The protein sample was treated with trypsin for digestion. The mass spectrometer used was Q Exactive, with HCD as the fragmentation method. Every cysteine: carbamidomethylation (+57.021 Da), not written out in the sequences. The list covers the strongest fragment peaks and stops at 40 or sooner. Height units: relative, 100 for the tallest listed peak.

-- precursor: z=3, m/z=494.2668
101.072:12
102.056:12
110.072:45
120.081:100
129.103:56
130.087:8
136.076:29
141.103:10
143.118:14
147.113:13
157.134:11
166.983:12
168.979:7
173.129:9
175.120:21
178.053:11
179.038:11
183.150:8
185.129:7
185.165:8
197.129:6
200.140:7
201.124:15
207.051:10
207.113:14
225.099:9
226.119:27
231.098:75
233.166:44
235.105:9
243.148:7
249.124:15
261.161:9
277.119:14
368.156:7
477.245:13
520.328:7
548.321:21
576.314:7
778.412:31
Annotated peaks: {"y2+": 231.10, "y3+": 368.16, "y7+": 778.41, "b2+": 261.16, "b2-H2O+": 243.15, "b10-H2O++": 548.32, "a2+": 233.17, "internal-LS-CO": 173.13, "internal-LS": 201.12, "internal-SH": 225.10, "internal-FE-CO": 249.12, "internal-FE": 277.12, "immonium E": 102.06, "immonium H": 110.07, "immonium F": 120.08}
Call: IFEANKPLLSHPD 55%
Observed mass: 1479.779 Da